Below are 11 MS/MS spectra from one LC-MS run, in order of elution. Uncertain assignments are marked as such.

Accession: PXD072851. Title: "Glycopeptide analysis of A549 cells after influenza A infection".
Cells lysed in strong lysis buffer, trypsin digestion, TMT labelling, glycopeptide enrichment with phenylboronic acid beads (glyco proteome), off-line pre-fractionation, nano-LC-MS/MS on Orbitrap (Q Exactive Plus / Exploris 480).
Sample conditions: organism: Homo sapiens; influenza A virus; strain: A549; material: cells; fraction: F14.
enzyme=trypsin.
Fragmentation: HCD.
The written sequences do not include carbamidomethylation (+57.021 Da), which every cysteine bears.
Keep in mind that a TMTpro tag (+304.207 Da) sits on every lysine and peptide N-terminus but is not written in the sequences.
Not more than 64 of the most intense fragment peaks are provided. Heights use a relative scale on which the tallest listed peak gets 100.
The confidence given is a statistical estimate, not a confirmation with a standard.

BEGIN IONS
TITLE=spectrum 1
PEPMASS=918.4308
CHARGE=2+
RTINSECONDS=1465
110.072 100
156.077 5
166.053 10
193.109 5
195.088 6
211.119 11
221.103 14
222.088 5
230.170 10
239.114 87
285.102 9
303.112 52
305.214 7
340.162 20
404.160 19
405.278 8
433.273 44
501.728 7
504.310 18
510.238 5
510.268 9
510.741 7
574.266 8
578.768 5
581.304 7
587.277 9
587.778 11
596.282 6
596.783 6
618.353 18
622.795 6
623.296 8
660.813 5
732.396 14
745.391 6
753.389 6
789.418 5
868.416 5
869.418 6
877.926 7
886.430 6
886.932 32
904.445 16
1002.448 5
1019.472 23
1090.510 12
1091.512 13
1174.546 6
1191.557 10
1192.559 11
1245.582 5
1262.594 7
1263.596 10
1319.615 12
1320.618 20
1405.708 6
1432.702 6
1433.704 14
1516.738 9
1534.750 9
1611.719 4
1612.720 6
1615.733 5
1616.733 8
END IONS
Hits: {"QANNGDDATAGLTHM[+15.9949]": 0.99}
Modified residues: oxidation on M15; Neutral mass: 1834.847 Da; Order taken from the database: none
Peaks accounted for:
y1 166.053
y2 303.112
y3 404.160
y5 574.266
b1 433.273
b2 504.310
b3 618.353
b4 732.396
b5 789.418
b6 904.445
b7 1019.472
b8 1090.510
b9 1191.557
b10 1262.594
b11 1319.615
b12 1432.702
y2-CH4SO 239.114
y2-H2O 285.102
y3-CH4SO 340.162
y5-CH4SO 510.268
y6-CH4SO 581.304
y8-CH4SO 753.389
y9-CH4SO 868.416
b6-H2O 886.430
b7-NH3 1002.448
a1 405.278
immonium H 110.072
tag ion 305.214
b8 M+1 1091.512
b9 M+1 1192.559
b10 M+1 1263.596

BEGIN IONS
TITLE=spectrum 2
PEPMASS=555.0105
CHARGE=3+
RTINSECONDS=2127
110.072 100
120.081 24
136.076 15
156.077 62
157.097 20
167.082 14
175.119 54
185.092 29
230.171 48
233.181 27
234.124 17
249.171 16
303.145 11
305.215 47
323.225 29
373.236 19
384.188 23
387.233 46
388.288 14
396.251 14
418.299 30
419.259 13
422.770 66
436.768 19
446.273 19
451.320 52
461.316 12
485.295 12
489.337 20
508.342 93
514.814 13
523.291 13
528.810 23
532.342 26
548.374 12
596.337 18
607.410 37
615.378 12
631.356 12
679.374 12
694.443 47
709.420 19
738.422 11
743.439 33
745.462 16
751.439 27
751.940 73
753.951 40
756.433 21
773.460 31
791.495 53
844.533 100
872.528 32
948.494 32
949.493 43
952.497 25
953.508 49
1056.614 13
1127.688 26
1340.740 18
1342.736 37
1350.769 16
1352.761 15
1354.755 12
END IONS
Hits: {"RGPASVPSVGK": 0.99}
Modified residues: only the fixed ones; Neutral mass: 1662.010 Da; Order taken from the database: G2-S5
Peaks accounted for:
y1 451.320
y2 508.342
y3 607.410
y4 694.443
y5 791.495
y5^2 396.251
b1 461.316
b5 773.460
b5^2 387.233
b6 872.528
b6^2 436.768
b7^2 485.295
b8 1056.614
b8^2 528.810
b5-NH3 756.433
a5 745.462
a6 844.533
tag ion 305.215

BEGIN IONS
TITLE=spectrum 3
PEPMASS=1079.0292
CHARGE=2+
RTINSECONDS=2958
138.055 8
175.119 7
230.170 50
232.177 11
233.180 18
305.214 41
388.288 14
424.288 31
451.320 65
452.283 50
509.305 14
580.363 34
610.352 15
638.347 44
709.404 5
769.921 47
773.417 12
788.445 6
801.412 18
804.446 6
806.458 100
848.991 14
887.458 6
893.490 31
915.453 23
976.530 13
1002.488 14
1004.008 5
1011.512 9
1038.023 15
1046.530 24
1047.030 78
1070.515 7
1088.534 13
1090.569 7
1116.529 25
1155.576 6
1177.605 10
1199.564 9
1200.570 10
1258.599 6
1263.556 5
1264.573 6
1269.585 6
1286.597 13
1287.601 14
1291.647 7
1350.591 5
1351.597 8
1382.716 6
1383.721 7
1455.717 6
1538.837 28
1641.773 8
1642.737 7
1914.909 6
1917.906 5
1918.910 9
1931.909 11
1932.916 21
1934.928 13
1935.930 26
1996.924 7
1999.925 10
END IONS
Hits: {"FGEYNSNM[+15.9949]SPEEK selected as M+1": 0.99}
Modified residues: oxidation on M8; Neutral mass: 2156.044 Da (M+1 peak); Order taken from the database: none
Peaks accounted for:
y1 451.320
y2 580.363
y3 709.404
y4 806.458
y5 893.490
b1 452.283
b2 509.305
b3 638.347
b4 801.412
b5 915.453
b6 1002.488
b7 1116.529
b8 1263.556
b9 1350.591
y4-H2O 788.445
y6-CH4SO 976.530
y7-CH4SO 1090.569
y8-CH4SO 1177.605
y9-CH4SO 1291.647
b8-CH4SO 1199.564
b9-CH4SO 1286.597
a1 424.288
a3 610.352
a4 773.417
a5 887.458
a7 1088.534
precursor-CH4SO^2 1046.530
tag ion 305.214
precursor-CH4SO^2 M+1 1047.030
b8-CH4SO M+1 1200.570
b9-CH4SO M+1 1287.601
b9 M+1 1351.597

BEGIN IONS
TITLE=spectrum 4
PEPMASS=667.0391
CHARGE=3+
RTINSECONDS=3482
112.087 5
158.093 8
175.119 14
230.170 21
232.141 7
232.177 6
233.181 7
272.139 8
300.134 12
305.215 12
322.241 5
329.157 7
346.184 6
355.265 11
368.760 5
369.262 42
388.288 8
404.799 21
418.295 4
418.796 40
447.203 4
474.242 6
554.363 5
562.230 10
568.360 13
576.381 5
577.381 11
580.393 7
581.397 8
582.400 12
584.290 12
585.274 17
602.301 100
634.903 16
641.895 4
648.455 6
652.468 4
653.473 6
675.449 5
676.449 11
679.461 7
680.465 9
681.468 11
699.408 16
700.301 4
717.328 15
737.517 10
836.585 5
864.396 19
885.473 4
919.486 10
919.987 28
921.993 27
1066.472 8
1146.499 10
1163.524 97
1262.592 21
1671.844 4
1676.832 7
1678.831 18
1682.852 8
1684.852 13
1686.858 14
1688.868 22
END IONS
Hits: {"KVPW[+15.9949]FDQQNGR": 0.75}
Neutral mass: 1998.095 Da
Peaks accounted for:
y1 175.119
y2 232.141
y3 346.184
y4 474.242
y5 602.301
y6 717.328
y7 864.396
y8 1066.472
y9 1163.524
y10 1262.592
b1 737.517
b1^2 369.262
b2 836.585
b2^2 418.796
b4^2 568.360
b5^2 641.895
b6^2 699.408
y1-NH3 158.093
y3-NH3 329.157
y5-NH3 585.274
y6-NH3 700.301
y9-NH3 1146.499
internal-PW[+15.9949]-CO 272.139
internal-PW[+15.9949] 300.134
internal-PW[+15.9949]F 447.203
internal-PW[+15.9949]FD 562.230
immonium R-NH3 112.087
tag ion 305.215

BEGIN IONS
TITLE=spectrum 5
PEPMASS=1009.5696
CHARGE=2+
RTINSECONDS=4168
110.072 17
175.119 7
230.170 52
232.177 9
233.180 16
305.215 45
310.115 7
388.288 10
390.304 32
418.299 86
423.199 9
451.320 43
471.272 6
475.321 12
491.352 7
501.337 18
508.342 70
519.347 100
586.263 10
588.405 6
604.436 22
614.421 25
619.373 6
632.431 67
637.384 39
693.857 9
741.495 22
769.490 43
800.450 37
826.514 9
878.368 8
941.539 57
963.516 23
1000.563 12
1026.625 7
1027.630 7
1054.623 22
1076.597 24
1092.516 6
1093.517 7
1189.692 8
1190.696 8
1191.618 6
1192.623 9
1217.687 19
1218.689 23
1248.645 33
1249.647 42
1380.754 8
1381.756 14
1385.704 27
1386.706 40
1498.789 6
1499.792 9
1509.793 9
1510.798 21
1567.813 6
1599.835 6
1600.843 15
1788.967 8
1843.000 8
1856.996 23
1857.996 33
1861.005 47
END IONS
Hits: {"LTIHGDLYYEGK selected as M+1": 0.99}
Modified residues: only the fixed ones; Neutral mass: 2017.125 Da (M+1 peak); Order taken from the database: none
Peaks accounted for:
y1 451.320
y2 508.342
y3 637.384
y4 800.450
y5 963.516
y6 1076.597
y7 1191.618
y8 1248.645
y9 1385.704
y10 1498.789
y11 1599.835
b1 418.299
b2 519.347
b3 632.431
b4 769.490
b5 826.514
b6 941.539
b6^2 471.272
b7 1054.623
b8 1217.687
b9 1380.754
b10 1509.793
y3-H2O 619.373
b2-H2O 501.337
b3-H2O 614.421
a1 390.304
a2 491.352
a3 604.436
a4 741.495
a7 1026.625
a8 1189.692
precursor-NH3^2 1000.563
internal-HGD 310.115
internal-IHGD 423.199
immonium H 110.072
tag ion 305.215
a7 M+1 1027.630
a8 M+1 1190.696
y7 M+1 1192.623
b8 M+1 1218.689
y8 M+1 1249.647
b9 M+1 1381.756
y9 M+1 1386.706
y10 M+1 1499.792
b10 M+1 1510.798
y11 M+1 1600.843

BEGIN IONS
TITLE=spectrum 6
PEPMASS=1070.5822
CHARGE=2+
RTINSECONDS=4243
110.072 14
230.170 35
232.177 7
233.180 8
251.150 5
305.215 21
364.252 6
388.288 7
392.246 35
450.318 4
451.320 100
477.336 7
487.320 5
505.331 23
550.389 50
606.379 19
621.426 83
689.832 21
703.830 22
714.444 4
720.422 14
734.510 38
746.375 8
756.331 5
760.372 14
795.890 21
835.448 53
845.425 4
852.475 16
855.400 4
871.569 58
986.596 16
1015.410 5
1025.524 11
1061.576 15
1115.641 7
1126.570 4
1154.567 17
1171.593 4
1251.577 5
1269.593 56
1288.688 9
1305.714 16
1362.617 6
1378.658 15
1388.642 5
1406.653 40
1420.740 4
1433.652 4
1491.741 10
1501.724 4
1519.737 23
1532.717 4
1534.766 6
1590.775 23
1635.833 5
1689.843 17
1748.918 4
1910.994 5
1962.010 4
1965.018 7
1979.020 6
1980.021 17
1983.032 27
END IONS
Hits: {"SLTNDW[+3.9949]EDHLAVK": 0.90}
Modified residues: oxidation to kynurenine on W6; Neutral mass: 2139.150 Da; Order taken from the database: none
Peaks accounted for:
y1 451.320
y2 550.389
y3 621.426
y4 734.510
y5 871.569
y6 986.596
y7 1115.641
y8 1305.714
y9 1420.740
y11 1635.833
y12 1748.918
b1 392.246
b2 505.331
b3 606.379
b4 720.422
b5 835.448
b6 1025.524
b7 1154.567
b8 1269.593
b9 1406.653
b9^2 703.830
b10 1519.737
b10^2 760.372
b11 1590.775
b11^2 795.890
b12 1689.843
b12^2 845.425
y8-NH3 1288.688
b2-H2O 487.320
b8-H2O 1251.577
b9-H2O 1388.642
b10-H2O 1501.724
a1 364.252
a2 477.336
a7 1126.570
a9 1378.658
a10 1491.741
precursor-H2O^2 1061.576
internal-HL 251.150
immonium H 110.072
tag ion 305.215

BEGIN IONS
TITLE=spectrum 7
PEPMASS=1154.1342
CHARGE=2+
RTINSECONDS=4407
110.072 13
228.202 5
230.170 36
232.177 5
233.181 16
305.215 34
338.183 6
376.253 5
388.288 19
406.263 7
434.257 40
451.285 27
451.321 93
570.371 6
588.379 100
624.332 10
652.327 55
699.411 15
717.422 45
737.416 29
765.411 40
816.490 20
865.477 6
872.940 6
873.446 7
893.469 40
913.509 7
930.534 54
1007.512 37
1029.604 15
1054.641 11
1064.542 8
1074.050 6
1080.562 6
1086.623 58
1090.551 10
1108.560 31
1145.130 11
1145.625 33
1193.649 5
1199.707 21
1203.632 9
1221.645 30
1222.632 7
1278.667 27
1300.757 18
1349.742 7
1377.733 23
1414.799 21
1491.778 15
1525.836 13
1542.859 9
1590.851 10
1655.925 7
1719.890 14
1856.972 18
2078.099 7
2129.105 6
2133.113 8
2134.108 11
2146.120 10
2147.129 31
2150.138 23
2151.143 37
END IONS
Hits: {"EW[+31.9898]IQNTLGVNVEHK": 0.90}
Modified residues: dioxidation on W2; Neutral mass: 2306.254 Da; Order taken from the database: none
Peaks accounted for:
y1 451.321
y2 588.379
y3 717.422
y4 816.490
y5 930.534
y6 1029.604
y7 1086.623
y8 1199.707
y9 1300.757
y10 1414.799
y11 1542.859
b1 434.257
b2 652.327
b3 765.411
b4 893.469
b5 1007.512
b6 1108.560
b7 1221.645
b8 1278.667
b9 1377.733
b10 1491.778
b11 1590.851
b12 1719.890
y2-H2O 570.371
y3-H2O 699.411
y5-NH3 913.509
y11-NH3 1525.836
b6-H2O 1090.551
b7-H2O 1203.632
a1 406.263
a2 624.332
a3 737.416
a4 865.477
a6 1080.562
a7 1193.649
a9 1349.742
precursor-H2O^2 1145.130
precursor-NH3^2 1145.625
immonium H 110.072
tag ion 305.215

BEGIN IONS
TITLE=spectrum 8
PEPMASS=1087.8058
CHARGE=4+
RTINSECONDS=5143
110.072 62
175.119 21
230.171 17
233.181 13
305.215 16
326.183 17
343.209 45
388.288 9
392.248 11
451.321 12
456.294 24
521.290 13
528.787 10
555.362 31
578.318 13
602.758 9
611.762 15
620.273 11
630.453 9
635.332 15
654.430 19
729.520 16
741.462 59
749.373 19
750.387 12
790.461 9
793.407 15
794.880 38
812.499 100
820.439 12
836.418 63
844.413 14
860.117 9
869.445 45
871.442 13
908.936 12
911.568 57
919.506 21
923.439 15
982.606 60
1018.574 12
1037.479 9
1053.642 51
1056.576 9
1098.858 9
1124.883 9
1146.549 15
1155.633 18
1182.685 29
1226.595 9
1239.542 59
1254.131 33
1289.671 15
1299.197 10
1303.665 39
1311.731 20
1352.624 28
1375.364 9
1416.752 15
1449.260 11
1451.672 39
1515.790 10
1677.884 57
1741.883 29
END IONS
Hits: {"SENNSSNSDIVHVEKEEVPEGM[+15.9949]EEAAVASVVLPAR selected as M+1": 0.99}
Modified residues: oxidation on M22; Neutral mass: 4347.194 Da (M+1 peak); Order taken from the database: S8-D9, V11-H12, P19-E20, G21-M22, P33-A34
Peaks accounted for:
y1 175.119
y3 343.209
y4 456.294
y5 555.362
y6 654.430
y7 741.462
y8 812.499
y9 911.568
y10 982.606
y11 1053.642
y12 1182.685
y13 1311.731
y15 1515.790
y17 1741.883
y17^2 871.442
b1 392.248
b2 521.290
b3 635.332
b4 749.373
b6 923.439
b7 1037.479
b9 1239.542
b10 1352.624
b12^2 794.880
b13^2 844.413
b14^2 908.936
b15^3 750.387
b16^3 793.407
b17^2 1254.131
b18^2 1303.665
b18^3 869.445
b24^3 1098.858
y3-NH3 326.183
y17-CH4SO 1677.884
internal-VEKE 790.461
internal-EKEE 820.439
immonium H 110.072
tag ion 305.215

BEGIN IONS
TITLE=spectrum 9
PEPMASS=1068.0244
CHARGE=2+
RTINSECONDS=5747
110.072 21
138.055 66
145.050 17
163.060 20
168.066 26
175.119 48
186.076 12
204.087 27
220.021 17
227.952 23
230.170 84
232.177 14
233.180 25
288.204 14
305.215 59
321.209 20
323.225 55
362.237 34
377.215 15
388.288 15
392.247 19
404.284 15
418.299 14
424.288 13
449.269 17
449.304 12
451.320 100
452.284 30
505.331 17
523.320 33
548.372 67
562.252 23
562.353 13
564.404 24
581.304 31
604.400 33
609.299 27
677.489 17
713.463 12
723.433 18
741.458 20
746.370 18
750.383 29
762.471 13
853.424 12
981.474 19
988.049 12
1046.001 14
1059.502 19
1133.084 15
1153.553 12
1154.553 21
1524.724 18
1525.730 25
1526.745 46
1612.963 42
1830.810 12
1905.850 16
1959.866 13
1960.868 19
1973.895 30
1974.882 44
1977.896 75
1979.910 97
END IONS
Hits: {"GSCPFQTATELMETTR selected as M+2": 0.90}
Modified residues: only the fixed ones; Neutral mass: 2134.034 Da (M+2 peak); Order taken from the database: P4-F5, T7-E10, L11-E13
Peaks accounted for:
y1 175.119
y3 377.215
y6 750.383
b1 362.237
b2 449.269
b3 609.299
b5 853.424
b6 981.474
a3 581.304
tag ion 305.215

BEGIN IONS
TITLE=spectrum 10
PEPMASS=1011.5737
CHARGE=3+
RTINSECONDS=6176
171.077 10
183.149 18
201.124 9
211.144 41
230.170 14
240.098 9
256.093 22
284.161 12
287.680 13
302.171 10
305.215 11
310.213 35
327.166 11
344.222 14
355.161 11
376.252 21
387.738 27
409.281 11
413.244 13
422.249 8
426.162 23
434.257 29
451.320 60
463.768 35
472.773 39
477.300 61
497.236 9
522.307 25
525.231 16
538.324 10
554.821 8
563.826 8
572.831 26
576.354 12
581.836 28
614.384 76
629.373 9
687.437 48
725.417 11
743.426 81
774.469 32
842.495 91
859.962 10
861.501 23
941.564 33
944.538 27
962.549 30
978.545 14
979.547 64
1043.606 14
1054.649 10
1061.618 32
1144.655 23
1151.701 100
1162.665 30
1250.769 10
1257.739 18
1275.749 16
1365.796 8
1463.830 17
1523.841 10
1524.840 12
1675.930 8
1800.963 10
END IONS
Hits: {"ATPLSSTVTLSM[+15.9949]SADVPLVVEYK": 0.90}
Modified residues: oxidation on M12; Neutral mass: 3031.699 Da; Order taken from the database: P3-L4, S11-A14
Peaks accounted for:
y1 451.320
y2 614.384
y3 743.426
y4 842.495
y5 941.564
y6 1054.649
y7 1151.701
y7^2 576.354
y8 1250.769
y9 1365.796
b1 376.252
b2 477.300
b4 687.437
b5 774.469
b6 861.501
b7 962.549
b8 1061.618
b9 1162.665
b10 1275.749
y3-H2O 725.417
b7-H2O 944.538
b8-H2O 1043.606
b9-H2O 1144.655
b10-H2O 1257.739
internal-PL-CO 183.149
internal-LS 201.124
internal-PL 211.144
internal-TVT-H2O 284.161
internal-TVT 302.171
internal-VPL 310.213
internal-VPLV 409.281
internal-PLVVE 538.324
tag ion 305.215

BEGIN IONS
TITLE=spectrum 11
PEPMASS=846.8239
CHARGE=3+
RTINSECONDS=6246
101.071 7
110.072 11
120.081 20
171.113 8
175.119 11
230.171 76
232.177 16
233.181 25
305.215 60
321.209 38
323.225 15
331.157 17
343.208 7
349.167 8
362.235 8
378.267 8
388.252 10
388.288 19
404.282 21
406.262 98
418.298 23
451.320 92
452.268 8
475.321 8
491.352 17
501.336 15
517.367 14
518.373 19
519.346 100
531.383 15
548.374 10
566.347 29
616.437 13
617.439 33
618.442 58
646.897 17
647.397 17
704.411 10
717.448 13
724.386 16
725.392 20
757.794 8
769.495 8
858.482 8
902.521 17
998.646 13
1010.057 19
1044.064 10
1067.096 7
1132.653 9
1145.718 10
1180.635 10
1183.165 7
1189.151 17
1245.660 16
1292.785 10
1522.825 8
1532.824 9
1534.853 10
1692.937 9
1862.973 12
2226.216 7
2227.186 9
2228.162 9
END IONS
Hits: {"TLPTQGIDDFFKDK selected as M+1": 0.99}
Modified residues: only the fixed ones; Neutral mass: 2537.450 Da (M+1 peak); Order taken from the database: P3-T4
Peaks accounted for:
y1 451.320
y2 566.347
y3 998.646
y4 1145.718
y5 1292.785
y5^2 646.897
y6^2 704.411
y7 1522.825
y9 1692.937
y12^2 1010.057
b1 406.262
b2 519.346
b4 717.448
b6 902.521
b9 1245.660
b13^2 1044.064
b2-H2O 501.336
a1 378.267
a2 491.352
internal-GI 171.113
immonium Q 101.071
immonium F 120.081
tag ion 305.215
y5^2 M+1 647.397